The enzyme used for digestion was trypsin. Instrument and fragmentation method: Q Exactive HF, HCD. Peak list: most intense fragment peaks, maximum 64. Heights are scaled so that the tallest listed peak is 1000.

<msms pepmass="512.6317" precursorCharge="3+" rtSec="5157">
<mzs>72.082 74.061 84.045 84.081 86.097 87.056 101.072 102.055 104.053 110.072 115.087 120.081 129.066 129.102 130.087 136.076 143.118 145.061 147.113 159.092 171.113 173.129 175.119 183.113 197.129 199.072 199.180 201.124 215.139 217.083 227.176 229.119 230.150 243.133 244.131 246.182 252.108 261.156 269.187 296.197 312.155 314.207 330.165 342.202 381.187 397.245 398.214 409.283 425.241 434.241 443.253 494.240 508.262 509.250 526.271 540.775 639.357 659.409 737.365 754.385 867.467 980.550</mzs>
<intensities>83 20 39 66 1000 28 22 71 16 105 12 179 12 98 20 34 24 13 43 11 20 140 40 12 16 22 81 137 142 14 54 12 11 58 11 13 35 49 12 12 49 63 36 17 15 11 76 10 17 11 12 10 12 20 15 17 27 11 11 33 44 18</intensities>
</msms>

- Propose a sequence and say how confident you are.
  LESLLLLDLQHNK, probability 99%

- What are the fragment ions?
  74.06 = y1^2 | 84.05 = Imm-E-18 | 84.08 = Imm-K-17 | 86.10 = Imm-L/I | 87.06 = Imm-N | 101.07 = Imm-Q | 102.06 = Imm-E | 110.07 = Imm-H | 129.10 = y1-18 | 130.09 = y1-17 | 147.11 = y1 | 173.13 = int SL-28 | 183.11 = int SL-18 | 199.07 = int ES-18 | 199.18 = int LL-28 | 201.12 = int SL | 215.14 = a2 | 217.08 = int ES | 227.18 = int LL | 229.12 = int LD | 243.13 = b2 | 244.13 = y2-17 | 252.11 = int HN | 261.16 = y2 | 296.20 = int SLL-18 | 312.16 = b3-18 | 314.21 = int SLL | 330.17 = b3 | 342.20 = int LLD | 381.19 = y3-17 | 398.21 = y3 | 425.24 = b4-18 | 434.24 = y7^2 | 443.25 = b4 | 508.26 = y4-18 | 509.25 = y4-17 | 526.27 = y4 | 639.36 = y5 | 754.39 = y6 | 867.47 = y7 | 980.55 = y8

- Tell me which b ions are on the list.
  b2, b3 and b4.

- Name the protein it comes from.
  LRRNT domain-containing protein (PRELP, A0ABI7XYS0), residues 191 to 203.

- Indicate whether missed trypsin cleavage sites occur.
  Count: 0.

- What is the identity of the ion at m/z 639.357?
  Ion: y5. m/z: 639.357. Corresponds to the last 5 residues (LQHNK), charge 1+.